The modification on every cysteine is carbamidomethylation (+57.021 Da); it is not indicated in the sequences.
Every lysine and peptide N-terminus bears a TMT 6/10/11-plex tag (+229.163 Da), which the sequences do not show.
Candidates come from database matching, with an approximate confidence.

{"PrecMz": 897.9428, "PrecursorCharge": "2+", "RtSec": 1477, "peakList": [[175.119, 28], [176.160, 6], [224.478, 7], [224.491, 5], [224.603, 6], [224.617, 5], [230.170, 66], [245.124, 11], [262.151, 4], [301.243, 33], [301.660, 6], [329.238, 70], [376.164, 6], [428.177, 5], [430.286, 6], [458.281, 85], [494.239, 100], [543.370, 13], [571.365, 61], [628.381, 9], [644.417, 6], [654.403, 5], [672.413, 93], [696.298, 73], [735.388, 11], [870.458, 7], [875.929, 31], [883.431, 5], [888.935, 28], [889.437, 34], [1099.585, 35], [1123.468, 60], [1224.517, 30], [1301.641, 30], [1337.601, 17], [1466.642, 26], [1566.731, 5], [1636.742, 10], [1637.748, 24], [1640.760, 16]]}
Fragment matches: 175.119 (y1), 262.151 (y2), 494.239 (y4), 696.298 (y6), 1123.468 (y10), 1224.517 (y11), 1337.601 (y12), 1466.642 (y13), 329.238 (b1), 458.281 (b2), 571.365 (b3), 672.413 (b4), 1099.585 (b8), 1301.641 (b10), 245.124 (y2-NH3), 376.164 (y3-NH3), 654.403 (b4-H2O), 301.243 (a1), 430.286 (a2), 543.370 (a3), 644.417 (a4), 888.935 (precursor-H2O^2), 428.177 (int(PQSD)), 230.170 (cleaved tag), 889.437 (precursor-H2O^2+i)
Proposed peptides:
  VEITPQSDSDTMSR: 99%
Elemental formula: C70[13C]4H124N19[15N]O29S
Monoisotopic mass: 1793.8668 Da
Intensity explained: 86%

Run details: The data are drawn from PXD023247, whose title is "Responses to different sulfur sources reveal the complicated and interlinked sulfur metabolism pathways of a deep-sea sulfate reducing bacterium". The sample comes from Oceanidesulfovibrio marinus. Sample details: run type: fraction series; strain: CS1; material: cells. Proteins were proteolysed with trypsin. The instrument was Q Exactive Plus, and the fragmentation method was HCD.